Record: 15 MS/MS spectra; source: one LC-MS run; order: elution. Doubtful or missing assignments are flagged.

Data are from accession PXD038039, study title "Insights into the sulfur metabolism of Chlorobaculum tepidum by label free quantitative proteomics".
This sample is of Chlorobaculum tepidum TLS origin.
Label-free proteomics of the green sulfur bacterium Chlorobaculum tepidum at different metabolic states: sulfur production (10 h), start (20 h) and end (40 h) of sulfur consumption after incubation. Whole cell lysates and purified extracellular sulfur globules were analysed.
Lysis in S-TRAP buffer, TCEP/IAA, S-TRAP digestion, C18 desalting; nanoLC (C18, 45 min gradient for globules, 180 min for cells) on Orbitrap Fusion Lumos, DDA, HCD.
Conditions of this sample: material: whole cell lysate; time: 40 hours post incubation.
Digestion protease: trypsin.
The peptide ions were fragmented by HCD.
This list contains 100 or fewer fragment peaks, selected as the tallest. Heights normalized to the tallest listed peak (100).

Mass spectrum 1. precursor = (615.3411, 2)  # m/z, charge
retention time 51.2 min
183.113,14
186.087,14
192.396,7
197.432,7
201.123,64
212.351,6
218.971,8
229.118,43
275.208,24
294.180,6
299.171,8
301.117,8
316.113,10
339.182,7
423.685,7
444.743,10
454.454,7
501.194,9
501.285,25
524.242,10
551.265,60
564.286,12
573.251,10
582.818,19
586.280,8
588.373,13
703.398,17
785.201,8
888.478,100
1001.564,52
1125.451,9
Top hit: EVIGQDEAIKK (very high, 99%)
Modified residues: none
From protein: ATP-dependent Clp protease, ATP-binding subunit ClpC (clpC, Q8KFX9)
Protein's organism: Chlorobaculum tepidum
Neutral mass: 1228.668 Da
Ions assigned:
int GQ	186.087
a2	201.123
b2	229.118
y2	275.208
int IGQ	299.171
int DEA	316.113
y8^2+	444.743
y9^2+	501.285
y5	588.373
y6	703.398
y8	888.478
y9	1001.564

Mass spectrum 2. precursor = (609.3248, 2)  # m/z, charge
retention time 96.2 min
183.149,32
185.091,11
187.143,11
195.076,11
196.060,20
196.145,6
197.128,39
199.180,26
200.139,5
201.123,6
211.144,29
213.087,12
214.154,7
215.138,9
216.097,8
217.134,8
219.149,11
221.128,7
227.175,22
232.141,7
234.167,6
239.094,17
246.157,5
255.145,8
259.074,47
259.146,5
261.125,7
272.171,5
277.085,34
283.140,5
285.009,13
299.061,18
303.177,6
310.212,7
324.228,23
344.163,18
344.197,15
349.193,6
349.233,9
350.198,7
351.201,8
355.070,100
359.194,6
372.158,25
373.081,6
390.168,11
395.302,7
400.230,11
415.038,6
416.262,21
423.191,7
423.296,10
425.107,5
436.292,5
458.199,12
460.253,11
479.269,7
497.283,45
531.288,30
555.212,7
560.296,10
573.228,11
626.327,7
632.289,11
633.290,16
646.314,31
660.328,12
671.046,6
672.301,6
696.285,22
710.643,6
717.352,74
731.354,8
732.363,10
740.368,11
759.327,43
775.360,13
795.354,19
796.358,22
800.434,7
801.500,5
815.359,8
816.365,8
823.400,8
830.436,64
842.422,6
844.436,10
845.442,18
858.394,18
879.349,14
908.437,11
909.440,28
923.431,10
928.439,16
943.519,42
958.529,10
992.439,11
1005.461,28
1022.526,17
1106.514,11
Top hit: VPLLVSADM[Oxidation]EK (high, 90%)
Modified residues: oxidation on M9
From protein: beta-N-acetylhexosaminidase (nagA, Q8KAN2)
Protein's organism: Chlorobaculum tepidum
Neutral mass: 1216.635 Da
Ions assigned:
b2	197.128
b3	310.212
y3-CH4SO	359.194
a4	395.302
y3	423.191
b4	423.296
y6-CH4SO	632.289
y6	696.285
y7-CH4SO	731.354
y7	795.354
y8-CH4SO	844.436
y8	908.437
Probable co-eluting peptide: EM[Oxidation]ILADDIAGR (2+), giving y2 232.141, b2 277.085, y3 303.177, b3 390.168, y4 416.262, y5 531.288, y6 646.314, y7 717.352, y8 830.436, y9 943.519

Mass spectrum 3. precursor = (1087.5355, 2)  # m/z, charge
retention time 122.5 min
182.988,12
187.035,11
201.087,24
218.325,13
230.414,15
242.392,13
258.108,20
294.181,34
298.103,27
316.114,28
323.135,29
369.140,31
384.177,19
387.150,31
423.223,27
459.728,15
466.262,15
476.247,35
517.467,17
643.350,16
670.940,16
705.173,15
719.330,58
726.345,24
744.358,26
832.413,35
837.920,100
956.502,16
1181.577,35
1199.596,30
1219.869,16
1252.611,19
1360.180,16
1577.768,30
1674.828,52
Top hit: EGEALPPVEASYVIGADGANSK (high, 90%)
Modified residues: none
From protein: Geranylgeranyl diphosphate reductase (bchP, Q8KAB0)
Protein's organism: Chlorobaculum tepidum
Neutral mass: 2173.056 Da
Ions assigned:
int EA	201.087
int GEA	258.108
int PPV	294.181
b3-H2O	298.103
b3	316.114
b4-H2O	369.140
b4	387.150
int PPVE	423.223
y5	476.247
y8	719.330
y9	832.413
y17^2+	837.920
y12	1181.577
y13	1252.611
y16	1577.768
y17	1674.828

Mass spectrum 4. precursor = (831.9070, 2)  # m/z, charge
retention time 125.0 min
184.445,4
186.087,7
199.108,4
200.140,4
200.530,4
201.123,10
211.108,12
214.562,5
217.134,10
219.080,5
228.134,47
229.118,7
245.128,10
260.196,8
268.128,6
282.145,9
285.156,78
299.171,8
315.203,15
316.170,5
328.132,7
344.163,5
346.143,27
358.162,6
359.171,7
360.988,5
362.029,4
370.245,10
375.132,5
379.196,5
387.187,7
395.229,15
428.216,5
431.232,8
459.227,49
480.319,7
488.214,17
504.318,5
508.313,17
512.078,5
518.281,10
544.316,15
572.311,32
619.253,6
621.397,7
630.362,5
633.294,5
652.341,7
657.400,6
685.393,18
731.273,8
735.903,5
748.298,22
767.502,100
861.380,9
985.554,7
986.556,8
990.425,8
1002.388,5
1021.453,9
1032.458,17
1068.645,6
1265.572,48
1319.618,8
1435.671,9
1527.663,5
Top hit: VQGLPFNEMEIEEK (high, 90%)
Modified residues: none
From protein: Alpha oxoglutarate ferredoxin oxidoreductase, alpha subunit (CT0163, Q8KG07)
Protein's organism: Chlorobaculum tepidum
Neutral mass: 1661.799 Da
Ions assigned:
a2	200.140
b2-NH3	211.108
b2	228.134
b3-NH3	268.128
b3	285.156
int QGL	299.171
int PFN	359.171
int NEM	375.132
y3-H2O	387.187
int PFNE	488.214
y4	518.281
int PFNEM	619.253
y10^2+	633.294
int PFNEME	748.298
y8	1021.453
y10	1265.572
y12	1435.671

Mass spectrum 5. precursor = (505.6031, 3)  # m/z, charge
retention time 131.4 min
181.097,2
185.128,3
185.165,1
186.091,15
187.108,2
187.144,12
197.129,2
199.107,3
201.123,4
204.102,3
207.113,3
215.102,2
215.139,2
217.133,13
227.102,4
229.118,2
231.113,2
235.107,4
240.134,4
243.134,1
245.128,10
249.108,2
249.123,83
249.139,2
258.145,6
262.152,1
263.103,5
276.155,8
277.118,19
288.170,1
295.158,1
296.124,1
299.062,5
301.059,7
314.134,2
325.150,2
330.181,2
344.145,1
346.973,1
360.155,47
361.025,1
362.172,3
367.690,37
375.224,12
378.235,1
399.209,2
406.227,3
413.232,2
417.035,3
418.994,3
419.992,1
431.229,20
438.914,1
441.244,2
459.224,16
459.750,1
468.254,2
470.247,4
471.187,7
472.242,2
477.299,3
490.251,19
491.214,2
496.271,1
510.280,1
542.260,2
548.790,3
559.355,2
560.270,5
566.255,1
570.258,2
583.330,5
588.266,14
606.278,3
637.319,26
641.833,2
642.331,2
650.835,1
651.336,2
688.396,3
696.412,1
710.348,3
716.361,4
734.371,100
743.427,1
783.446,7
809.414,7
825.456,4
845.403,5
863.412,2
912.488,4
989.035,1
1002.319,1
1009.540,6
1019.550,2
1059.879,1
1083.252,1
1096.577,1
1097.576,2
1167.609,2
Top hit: FSIASPESILAHSR (high, 90%)
Modified residues: none
From protein: DNA-directed RNA polymerase subunit beta' (rpoC, Q8KG14)
Protein's organism: Chlorobaculum tepidum
Neutral mass: 1513.787 Da
Ions assigned:
a2	207.113
b2	235.107
y2	262.152
b3-H2O	330.181
y3	399.209
y4	470.247
y9-H2O^2+	496.271
y10^2+	548.790
y5	583.330
y6	696.412
y7	783.446
y8	912.488
y9	1009.540
y10	1096.577
y10 iso1	1097.576
y11	1167.609

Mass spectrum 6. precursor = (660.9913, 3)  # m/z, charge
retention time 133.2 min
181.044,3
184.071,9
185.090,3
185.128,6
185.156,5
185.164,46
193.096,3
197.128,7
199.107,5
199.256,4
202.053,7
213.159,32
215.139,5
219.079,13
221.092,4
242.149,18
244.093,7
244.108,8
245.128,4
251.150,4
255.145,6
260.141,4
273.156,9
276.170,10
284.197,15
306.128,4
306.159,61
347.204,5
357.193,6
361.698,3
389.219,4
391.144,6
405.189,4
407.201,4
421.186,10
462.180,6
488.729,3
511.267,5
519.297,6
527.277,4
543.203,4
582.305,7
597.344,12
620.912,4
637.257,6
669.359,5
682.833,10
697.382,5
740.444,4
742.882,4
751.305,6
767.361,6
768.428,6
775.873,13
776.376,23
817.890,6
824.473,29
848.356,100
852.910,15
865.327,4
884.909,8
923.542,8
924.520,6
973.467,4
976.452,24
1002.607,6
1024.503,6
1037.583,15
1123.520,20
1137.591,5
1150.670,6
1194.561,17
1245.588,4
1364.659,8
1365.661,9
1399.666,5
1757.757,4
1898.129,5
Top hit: VIAM[Oxidation]WGLAFKPNTDDMR (very high, 99%)
Modified residues: oxidation on M4
From protein: UDP-glucose 6-dehydrogenase (CT1177, Q8KD77)
Protein's organism: Chlorobaculum tepidum
Neutral mass: 1979.952 Da
Ions assigned:
int IA	185.128
a2	185.164
b2	213.159
int AM[Oxidation]	219.079
int GLA	242.149
int WG	244.108
int FK	276.170
b3	284.197
y2	306.159
int WGL	357.193
int GLAF	389.219
int M[Oxidation]WG	391.144
y3	421.186
int AM[Oxidation]WG	462.180
y8^2+	488.729
int PNTDD	543.203
y5	637.257
y12^2+	682.833
y6	751.305
y13-NH3^2+	767.361
y13^2+	775.873
y13^2+ iso1	776.376
y7	848.356
y15-CH4SO^2+	852.910
y15^2+	884.909
y8	976.452
y9	1123.520
y10	1194.561
y12	1364.659
y12 iso1	1365.661
Probable co-eluting peptide: GSGVTWDQLNVGAVHLTAR (3+), giving y3 347.204, y5 597.344, y8 824.473, y9 923.542, y10 1037.583, y11 1150.670

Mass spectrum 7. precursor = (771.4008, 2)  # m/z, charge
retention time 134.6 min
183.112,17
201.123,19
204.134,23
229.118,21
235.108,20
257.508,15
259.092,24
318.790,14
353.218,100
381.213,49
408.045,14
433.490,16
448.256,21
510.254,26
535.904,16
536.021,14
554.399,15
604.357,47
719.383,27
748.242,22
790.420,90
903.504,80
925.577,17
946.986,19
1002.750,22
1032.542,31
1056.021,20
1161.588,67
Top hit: [Gln->pyro-Glu]-QLGVEELADRPFGK (very high, 99%)
Modified residues: cyclisation to pyroglutamate on the N-terminus
From protein: ABC transporter, ATP-binding protein (CT0753, Q8KED6)
Protein's organism: Chlorobaculum tepidum
Neutral mass: 1540.787 Da
Ions assigned:
int VE-CO	201.123
y2	204.134
int VE	229.118
int EE	259.092
a4	353.218
b4	381.213
y4	448.256
b5	510.254
y5	604.357
y6	719.383
y7	790.420
y8	903.504
y9	1032.542
y10	1161.588

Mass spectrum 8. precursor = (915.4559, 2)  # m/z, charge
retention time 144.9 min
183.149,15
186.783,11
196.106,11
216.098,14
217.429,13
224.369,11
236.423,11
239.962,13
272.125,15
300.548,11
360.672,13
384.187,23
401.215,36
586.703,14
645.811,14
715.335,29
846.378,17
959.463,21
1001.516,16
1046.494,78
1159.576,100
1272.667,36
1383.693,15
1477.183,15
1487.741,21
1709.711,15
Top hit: GVDASQIISLMGQEPER (very high, 99%)
Modified residues: none
From protein: ATPase AAA-type core domain-containing protein (CT0993, Q8KDQ2)
Protein's organism: Chlorobaculum tepidum
Neutral mass: 1828.897 Da
Ions assigned:
int SQ	216.098
b3	272.125
y3-NH3	384.187
y3	401.215
y6	715.335
y7	846.378
y8	959.463
y9	1046.494
y10	1159.576
y11	1272.667
y12-NH3	1383.693
y13	1487.741

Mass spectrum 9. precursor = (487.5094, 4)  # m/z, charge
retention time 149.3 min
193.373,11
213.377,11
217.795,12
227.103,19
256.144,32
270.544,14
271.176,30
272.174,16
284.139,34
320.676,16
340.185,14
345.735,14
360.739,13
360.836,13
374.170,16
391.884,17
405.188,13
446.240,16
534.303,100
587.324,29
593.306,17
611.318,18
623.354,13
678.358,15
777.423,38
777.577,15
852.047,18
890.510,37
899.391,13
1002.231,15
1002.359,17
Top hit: KTFFSYPWIKDPYVR (high, 90%)
Modified residues: none
From protein: Magnesium-protoporphyrin IX monomethyl ester oxidative cyclase, 66 kDa subunit (bchE, H2VFK1)
Protein's organism: Chlorobaculum tepidum
Neutral mass: 1946.008 Da
Ions assigned:
int PW-CO	256.144
int PW	284.139
y9^3+	391.884
y10^3+	446.240
y4	534.303
y9^2+	587.324
b5-H2O	593.306
b5	611.318
y6	777.423
y7	890.510

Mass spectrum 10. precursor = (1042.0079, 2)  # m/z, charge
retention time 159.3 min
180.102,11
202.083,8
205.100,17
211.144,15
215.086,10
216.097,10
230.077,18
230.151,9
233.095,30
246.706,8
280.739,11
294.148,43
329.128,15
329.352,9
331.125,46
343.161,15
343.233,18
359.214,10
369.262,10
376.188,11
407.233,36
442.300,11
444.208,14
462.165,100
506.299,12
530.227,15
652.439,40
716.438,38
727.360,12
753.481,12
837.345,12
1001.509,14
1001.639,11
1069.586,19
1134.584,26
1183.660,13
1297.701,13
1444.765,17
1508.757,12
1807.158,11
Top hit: MTNDIFDISDNTPLVLM[Oxidation]K (high, 90%)
Modified residues: oxidation on M17
From protein: Cysteine synthase/cystathionine beta-synthase family protein (CT1921, Q8KB68)
Protein's organism: Chlorobaculum tepidum
Neutral mass: 2082.001 Da
Ions assigned:
int ND-CO	202.083
a2	205.100
int PL	211.144
b2-H2O	215.086
int TN	216.097
int ND	230.077
y2-CH4SO	230.151
b2	233.095
y2	294.148
b3-H2O	329.128
int TND	331.125
int NDI	343.161
y3-CH4SO	343.233
int DIF	376.188
y3	407.233
y4-CH4SO	442.300
int TNDI	444.208
b4	462.165
y4	506.299
y6-CH4SO	652.439
y6	716.438
b7	837.345
y10-CH4SO	1069.586
y12-CH4SO	1297.701
y13-CH4SO	1444.765
y13	1508.757

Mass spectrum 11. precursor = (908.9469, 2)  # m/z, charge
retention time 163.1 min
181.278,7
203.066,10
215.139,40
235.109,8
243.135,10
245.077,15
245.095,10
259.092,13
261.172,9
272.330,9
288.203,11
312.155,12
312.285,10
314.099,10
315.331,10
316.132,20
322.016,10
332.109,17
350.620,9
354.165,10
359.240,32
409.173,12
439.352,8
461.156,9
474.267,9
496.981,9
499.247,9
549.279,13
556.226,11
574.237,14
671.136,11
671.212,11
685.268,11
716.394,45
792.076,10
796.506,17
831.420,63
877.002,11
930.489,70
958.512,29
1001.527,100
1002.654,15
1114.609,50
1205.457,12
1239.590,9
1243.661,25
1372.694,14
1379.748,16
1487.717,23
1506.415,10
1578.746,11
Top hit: ELSDEELAVDIEDAIR (very high, 99%)
Modified residues: none
From protein: Uncharacterized protein (CT1773, Q8KBL3)
Protein's organism: Chlorobaculum tepidum
Neutral mass: 1815.879 Da
Ions assigned:
int SD	203.066
a2	215.139
b2	243.135
int DE	245.077
int EE	259.092
y2	288.203
b3-H2O	312.155
int SDE-H2O	314.099
int SDE	332.109
y3	359.240
y4	474.267
b5-H2O	556.226
b5	574.237
b6-H2O	685.268
y6	716.394
y7	831.420
y8	930.489
y9	1001.527
y10	1114.609
y11	1243.661
y12	1372.694
y13	1487.717

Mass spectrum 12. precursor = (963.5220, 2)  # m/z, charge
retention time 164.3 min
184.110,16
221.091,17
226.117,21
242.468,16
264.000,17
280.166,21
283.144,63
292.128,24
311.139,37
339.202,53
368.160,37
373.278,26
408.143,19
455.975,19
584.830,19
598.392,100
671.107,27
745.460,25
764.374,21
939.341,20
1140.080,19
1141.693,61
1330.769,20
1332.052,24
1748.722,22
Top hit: FYGAASSTPVTVFPQLLK (high, 90%)
Modified residues: none
From protein: CRISPR-associated protein, CT1133 family (CT1133, Q8KDC1)
Protein's organism: Chlorobaculum tepidum
Neutral mass: 1925.029 Da
Ions assigned:
int YG	221.091
int PQ	226.117
a2	283.144
int YGA	292.128
b2	311.139
int PQL	339.202
b3	368.160
y3	373.278
y5	598.392
y6	745.460
y10	1141.693

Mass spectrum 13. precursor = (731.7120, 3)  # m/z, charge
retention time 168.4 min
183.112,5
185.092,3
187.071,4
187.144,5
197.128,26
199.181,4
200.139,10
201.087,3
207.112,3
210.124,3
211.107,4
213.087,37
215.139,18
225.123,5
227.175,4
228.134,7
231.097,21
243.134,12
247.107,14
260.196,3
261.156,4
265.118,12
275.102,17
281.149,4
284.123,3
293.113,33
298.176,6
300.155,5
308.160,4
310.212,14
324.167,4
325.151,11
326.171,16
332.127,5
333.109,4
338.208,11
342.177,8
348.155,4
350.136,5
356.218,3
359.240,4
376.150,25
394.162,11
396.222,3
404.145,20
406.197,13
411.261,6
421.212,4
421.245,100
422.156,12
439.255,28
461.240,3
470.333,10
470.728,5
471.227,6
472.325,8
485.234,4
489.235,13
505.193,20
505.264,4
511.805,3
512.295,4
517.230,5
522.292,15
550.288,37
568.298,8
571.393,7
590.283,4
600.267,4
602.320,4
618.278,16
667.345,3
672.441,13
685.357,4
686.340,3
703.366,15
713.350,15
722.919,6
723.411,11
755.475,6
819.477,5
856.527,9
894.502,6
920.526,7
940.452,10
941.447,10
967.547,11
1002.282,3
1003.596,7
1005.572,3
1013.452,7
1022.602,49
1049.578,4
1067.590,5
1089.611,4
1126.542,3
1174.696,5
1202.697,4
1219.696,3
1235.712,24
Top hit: LGAENPADTSGLFTM[Oxidation]TVLALR (high, 90%)
Modified residues: oxidation on M15
From protein: Glycogen phosphorylase family protein (CT1596, Q8KC30)
Protein's organism: Chlorobaculum tepidum
Neutral mass: 2192.114 Da
Ions assigned:
y3	359.240
y4	472.325
b5	485.234
y5	571.393
y6	672.441
y7-CH4SO	755.475
y7	819.477
y8-CH4SO	856.527
y8	920.526
y9-CH4SO	1003.596
b11	1013.452
y9-H2O	1049.578
y9	1067.590
b12	1126.542
y11-H2O	1219.696

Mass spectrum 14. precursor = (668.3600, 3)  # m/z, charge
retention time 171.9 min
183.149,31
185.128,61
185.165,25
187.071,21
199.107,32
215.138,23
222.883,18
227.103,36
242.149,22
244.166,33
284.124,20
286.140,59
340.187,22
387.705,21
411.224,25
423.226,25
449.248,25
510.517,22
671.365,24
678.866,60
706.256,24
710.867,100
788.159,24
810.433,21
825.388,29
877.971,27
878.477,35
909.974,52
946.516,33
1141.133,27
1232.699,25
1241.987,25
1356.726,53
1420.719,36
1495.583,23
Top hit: AIGEVLPELAGKLDGFAM[Oxidation]R (low, 60%)
Neutral mass: 2002.058 Da
Ions assigned:
b2	185.128
b3	242.149
int GEV	286.140
int LPE	340.187
int PELA	411.224
y13-CH4SO^2+	678.866
y13^2+	710.867
y7	825.388
y17-CH4SO^2+	877.971
y17-CH4SO^2+ iso1	878.477
y17^2+	909.974
y13-CH4SO	1356.726
y13	1420.719

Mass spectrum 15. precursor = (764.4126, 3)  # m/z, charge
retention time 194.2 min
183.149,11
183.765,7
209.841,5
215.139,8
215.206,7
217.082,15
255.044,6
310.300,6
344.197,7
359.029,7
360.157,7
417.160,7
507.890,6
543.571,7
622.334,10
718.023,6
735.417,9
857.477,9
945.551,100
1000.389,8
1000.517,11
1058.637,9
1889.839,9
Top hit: TDEAPALATYSLLPIIQAFTR (high, 90%)
Modified residues: none
From protein: Isocitrate dehydrogenase [NADP] (icd, Q8KFH5)
Protein's organism: Chlorobaculum tepidum
Neutral mass: 2290.216 Da
Ions assigned:
b2	217.082
b4	417.160
y5	622.334
y6	735.417
y8	945.551
y9	1058.637